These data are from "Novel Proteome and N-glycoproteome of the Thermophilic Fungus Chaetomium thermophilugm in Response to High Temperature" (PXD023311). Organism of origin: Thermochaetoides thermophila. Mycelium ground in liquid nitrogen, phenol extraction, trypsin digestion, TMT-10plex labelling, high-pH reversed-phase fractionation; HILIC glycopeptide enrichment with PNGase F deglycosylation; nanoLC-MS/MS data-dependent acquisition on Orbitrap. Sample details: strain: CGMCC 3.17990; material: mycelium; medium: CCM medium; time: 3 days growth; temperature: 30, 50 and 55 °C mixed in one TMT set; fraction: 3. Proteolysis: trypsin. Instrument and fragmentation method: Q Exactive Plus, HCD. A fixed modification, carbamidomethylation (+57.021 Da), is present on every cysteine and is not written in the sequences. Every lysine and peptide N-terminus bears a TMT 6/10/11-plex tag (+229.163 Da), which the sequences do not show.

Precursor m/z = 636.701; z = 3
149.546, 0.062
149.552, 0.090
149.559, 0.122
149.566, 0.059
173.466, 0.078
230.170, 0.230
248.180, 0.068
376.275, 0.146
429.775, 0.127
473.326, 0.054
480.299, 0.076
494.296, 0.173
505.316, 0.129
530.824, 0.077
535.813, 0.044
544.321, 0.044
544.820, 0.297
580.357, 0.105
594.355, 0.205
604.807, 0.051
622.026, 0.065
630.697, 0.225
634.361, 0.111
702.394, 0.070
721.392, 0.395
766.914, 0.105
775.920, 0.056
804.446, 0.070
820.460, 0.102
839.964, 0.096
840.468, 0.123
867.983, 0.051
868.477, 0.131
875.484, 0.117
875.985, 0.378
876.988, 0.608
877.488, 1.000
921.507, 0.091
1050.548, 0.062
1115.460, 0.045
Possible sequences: {"AKAEETVSEEK": "99%"}
Molecular formula: C74[13C]12H145N16[15N]3O28; Theoretical neutral mass: 1907.0820 Da; Bond coverage: 8 of 10; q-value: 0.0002; Protein: Thymocyte nuclear protein 1 (CTHT_0020080, G0S386); Species: Chaetomium thermophilum; Stretches of unproven order: K2-E4
Ions assigned: 376.28 [y1]; 505.32 [y2]; 634.36 [y3]; 721.39 [y4]; 820.46 [y5]; 921.51 [y6]; 1050.55 [y7]; 804.45 [y10++]; 429.78 [b4++]; 494.30 [b5++]; 544.82 [b6++]; 594.36 [b7++]; 702.39 [b9++]; 766.91 [b10++]; 535.81 [b6-H2O++]; 630.70 [parent-H2O+++]; 230.17 [tag ion]